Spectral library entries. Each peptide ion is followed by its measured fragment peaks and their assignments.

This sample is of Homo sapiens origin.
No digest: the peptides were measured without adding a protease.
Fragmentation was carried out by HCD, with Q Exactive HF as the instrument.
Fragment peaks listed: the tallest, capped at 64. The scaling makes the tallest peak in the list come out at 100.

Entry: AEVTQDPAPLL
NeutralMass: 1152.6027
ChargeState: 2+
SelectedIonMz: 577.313
mz_values: [84.046,84.082,86.098,87.045,91.059,101.072,102.056,110.073,120.082,129.103,132.103,133.087,136.077,141.104,149.046,155.083,167.057,169.098,173.094,173.130,183.114,183.151,201.089,201.125,211.146,213.089,221.086,229.120,230.115,239.097,240.136,243.136,244.095,245.188,246.172,284.126,285.012,299.064,300.158,326.173,328.116,342.242,345.143,355.073,369.180,371.179,383.195,401.206,412.186,415.041,417.227,418.998,444.212,510.334,511.255,513.234,529.266,612.305,626.284,644.294,670.308,741.348,794.373,812.385]
intensity_values: [21,47,98,5,15,9,14,24,21,67,45,6,15,5,5,6,13,10,27,7,5,76,79,19,88,5,20,5,12,36,7,5,8,27,12,10,24,29,18,5,5,100,30,97,9,11,8,15,6,9,9,12,12,10,5,7,6,7,7,22,5,7,6,43]
ion: ["imm. E-H2O",null,"imm. L/I",null,null,"imm. Q","imm. E",null,null,null,"y1",null,null,null,null,null,null,null,"a2",null,null,null,"b2",null,null,null,null,null,null,null,null,null,null,"y2",null,"internal DPA",null,null,"b3",null,null,"y3","internal TQD",null,null,null,"b4-H2O","b4","internal QDPA",null,null,null,"internal VTQD","y5","b5-H2O",null,"b5",null,"b6-H2O","b6",null,"b7","b8-H2O","b8"]
Estimated probability: 99%

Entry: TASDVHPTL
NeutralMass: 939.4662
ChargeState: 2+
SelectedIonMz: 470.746
mz_values: [70.066,72.082,74.059,74.061,84.046,84.082,86.061,86.098,87.057,100.077,101.072,102.056,110.073,120.082,127.088,129.067,129.104,132.103,136.077,138.056,145.098,155.083,156.078,157.135,159.078,171.114,173.094,186.089,199.110,207.072,208.112,210.109,214.088,226.157,233.152,235.121,237.136,243.056,244.168,299.161,301.059,302.116,312.194,322.167,323.171,330.205,334.076,352.163,354.180,359.013,377.024,381.220,411.201,421.606,439.197,449.254,467.265,482.244,510.235,566.335,681.365,750.387,768.394,839.431]
intensity_values: [18,10,2,30,4,12,3,21,2,2,11,3,33,5,2,3,17,4,2,3,100,2,2,2,2,2,42,3,7,3,6,4,2,4,3,4,7,2,2,2,4,2,2,3,10,18,2,3,2,2,6,2,9,2,27,5,3,2,3,5,2,2,12,3]
ion: ["imm. P","imm. V","a1","imm. T",null,null,null,"imm. L/I",null,null,null,null,"imm. H",null,null,null,null,"y1",null,null,"a2","b2-H2O",null,null,"internal AS","internal PT-CO","b2",null,"internal PT",null,null,null,null,null,"y2","internal HP","internal VH",null,null,null,null,null,"y3-H2O",null,null,"y3",null,"internal DVH",null,null,null,null,null,null,"internal SDVH","y4-H2O","y4",null,null,"y5","y6","y7-H2O","y7","y8"]
Estimated probability: 99%

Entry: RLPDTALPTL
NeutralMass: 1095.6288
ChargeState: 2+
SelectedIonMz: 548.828
mz_values: [84.046,84.082,85.270,86.098,87.045,89.061,98.061,99.045,102.056,110.073,118.088,120.082,126.056,129.104,130.088,132.103,133.087,136.077,141.067,147.114,153.103,157.135,159.078,159.093,166.088,169.099,171.114,181.099,187.073,197.094,197.130,199.110,213.162,215.141,216.136,229.121,231.100,233.152,234.147,235.110,243.136,266.116,270.194,284.126,302.116,312.122,312.195,318.679,330.205,420.228,455.201,482.277,491.694,492.194,583.324,626.367,636.303,637.305,654.363,739.452,767.448,783.375,784.376,899.404]
intensity_values: [9,27,4,100,4,6,33,4,7,11,6,49,50,38,4,15,6,8,5,10,4,4,6,11,6,54,27,8,5,57,4,58,4,5,4,4,5,20,20,5,11,4,4,7,3,18,15,3,77,13,8,16,7,7,7,7,6,12,43,68,95,4,10,10]
ion: [null,null,null,"imm. L/I",null,null,null,null,null,null,null,null,null,null,null,"y1",null,null,null,null,null,null,null,null,null,null,null,null,null,null,null,null,null,"y2-H2O",null,null,null,"y2",null,null,null,null,"b2",null,null,null,"y3-H2O","b6-H2O++","y3",null,null,"b4",null,null,"b5","a6",null,null,"b6","a7","b7",null,null,null]
Estimated probability: 99%

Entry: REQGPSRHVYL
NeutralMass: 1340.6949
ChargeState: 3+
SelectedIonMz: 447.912
mz_values: [102.056,110.073,118.088,119.050,120.082,129.103,132.103,136.077,143.119,149.025,149.046,151.043,154.088,156.078,167.035,167.057,168.056,169.053,171.114,214.130,223.067,224.065,226.157,235.146,286.153,295.168,299.043,307.501,316.833,317.055,342.021,343.019,344.018,354.104,356.107,359.032,360.032,361.029,362.029,384.713,394.880,406.216,414.866,430.093,432.090,452.238,458.234,460.749,464.193,466.232,471.236,474.254,474.746,501.770,502.286,510.283,523.787,524.280,577.248,591.815,605.812,614.817,769.402,811.423]
intensity_values: [4,16,4,3,11,32,12,100,7,15,4,3,3,3,3,6,3,3,4,6,8,3,3,3,4,12,3,3,9,7,3,4,11,5,5,5,23,25,50,5,7,24,3,4,7,3,4,10,3,8,3,4,71,4,6,52,4,52,3,15,10,4,3,5]
ion: ["imm. E","imm. H",null,null,null,null,"y1","imm. Y",null,null,null,null,null,null,null,null,null,null,null,null,null,null,null,null,"b2","y2",null,null,null,null,null,null,null,null,null,null,null,null,null,null,null,"b7++",null,null,null,null,null,null,null,"b8-NH3++","b4",null,"b8++",null,null,null,null,"b9++",null,null,"b10++",null,null,"b7"]
Estimated probability: 99%

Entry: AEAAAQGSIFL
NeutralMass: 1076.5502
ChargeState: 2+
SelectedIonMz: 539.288
mz_values: [84.046,84.082,86.098,87.056,89.061,101.072,102.056,110.072,115.088,120.082,129.103,132.103,136.077,141.067,141.103,143.083,155.083,159.078,167.057,169.099,171.115,173.094,173.130,187.073,187.109,200.104,201.089,201.125,213.138,217.084,219.135,233.167,240.136,255.111,258.147,272.126,279.173,284.126,299.064,300.064,301.061,302.108,304.214,305.218,334.656,342.180,343.164,365.240,368.196,369.180,414.202,418.038,481.125,490.131,503.092,512.099,521.104,530.110,542.262,615.277,668.306,686.315,695.974,781.391]
intensity_values: [6,16,87,3,3,3,4,6,2,100,25,35,3,5,4,3,3,5,3,2,3,11,7,6,2,3,16,5,10,5,2,4,4,2,3,13,33,2,4,5,6,3,17,26,5,2,8,3,2,4,5,2,5,3,3,5,5,5,2,2,8,4,2,4]
ion: ["imm. E-H2O",null,"imm. L/I",null,null,"imm. Q","imm. E",null,"internal AA-CO","imm. F",null,"y1",null,null,null,"internal AA",null,null,null,null,null,"a2","internal SI-CO",null,null,"internal AQ","b2","internal SI",null,null,null,null,"internal GSI-H2O",null,"internal GSI","b3","y2",null,null,null,null,null,null,null,null,"internal AAAQ","b4",null,null,null,"b5",null,null,null,null,null,null,null,"b6",null,"b8-H2O","b8",null,"b9-H2O"]
Estimated probability: 99%

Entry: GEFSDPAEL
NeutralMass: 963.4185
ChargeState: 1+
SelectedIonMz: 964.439
mz_values: [70.066,72.082,84.046,84.082,86.098,102.056,112.052,115.088,120.082,129.103,136.063,141.103,159.078,169.099,185.094,186.126,187.073,197.130,201.089,213.089,213.354,217.099,226.120,235.110,243.136,261.147,266.116,270.147,277.120,284.127,289.120,298.142,300.121,314.174,316.152,332.127,332.184,334.142,346.142,350.138,353.112,353.149,355.164,360.158,371.123,371.159,385.175,403.165,411.227,413.170,421.176,429.238,472.186,484.208,500.210,518.192,518.229,536.205,544.266,562.219,647.274,686.280,704.294,833.339]
intensity_values: [16,3,2,4,3,2,3,2,39,6,2,13,4,46,2,3,17,2,11,7,6,2,2,4,32,17,2,5,2,13,3,62,2,2,5,15,8,12,2,15,3,2,8,2,4,5,2,3,10,13,3,100,4,4,4,8,2,4,5,2,3,4,8,6]
ion: ["imm. P",null,"imm. E-H2O",null,"imm. L/I","imm. E",null,null,"imm. F",null,null,"internal PA-CO","a2","internal PA","internal DP-CO",null,"b2",null,"internal AE","internal DP",null,"internal FS-H2O",null,"internal FS","y2-H2O","y2",null,null,"internal EF","internal DPA",null,"internal PAE","internal SDP","y3-H2O",null,"internal FSD-H2O","y3","b3",null,"internal FSD",null,null,null,null,null,"internal SDPA",null,"b4-H2O","y4-H2O","internal DPAE","b4","y4",null,null,null,"b5-H2O",null,"b5","y5",null,null,"b7-H2O","b7","b8"]
Estimated probability: 99%